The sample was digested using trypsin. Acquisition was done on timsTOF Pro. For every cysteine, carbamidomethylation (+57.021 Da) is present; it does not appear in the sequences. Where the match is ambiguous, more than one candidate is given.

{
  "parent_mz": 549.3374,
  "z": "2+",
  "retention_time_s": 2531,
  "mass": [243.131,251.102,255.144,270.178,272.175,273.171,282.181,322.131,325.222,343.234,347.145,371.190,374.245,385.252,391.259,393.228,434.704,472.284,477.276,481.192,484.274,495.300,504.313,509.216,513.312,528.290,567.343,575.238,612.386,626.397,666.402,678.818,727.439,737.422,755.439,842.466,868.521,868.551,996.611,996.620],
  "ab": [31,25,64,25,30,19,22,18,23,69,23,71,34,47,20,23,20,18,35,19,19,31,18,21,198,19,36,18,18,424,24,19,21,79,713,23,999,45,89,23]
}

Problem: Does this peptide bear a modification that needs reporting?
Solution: No, there is none to report.

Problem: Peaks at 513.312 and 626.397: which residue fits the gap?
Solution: The spacing of 113.085 matches leucine or isoleucine (L/I), whose residue mass is 113.084.

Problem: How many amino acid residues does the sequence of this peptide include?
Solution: Residue count: 9.

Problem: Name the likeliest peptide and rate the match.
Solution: TKLEIQLPR
Est. probability: 99%

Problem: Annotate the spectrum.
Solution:
ion	m/z
y2	272.18
y3	385.25
y4	513.31
y5	626.40
y6	755.44
y7	868.52
y8	996.62
b3	343.23
y2-NH3	255.14
y4-H2O	495.30
y6-H2O	737.42
b3-H2O	325.22
b5-H2O	567.34
internal LE	243.13
internal EIQ	371.19
internal LEIQ	484.27

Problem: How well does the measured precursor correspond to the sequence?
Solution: Expected m/z 549.3375; deviation -0.2 ppm.

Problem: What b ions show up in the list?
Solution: b3.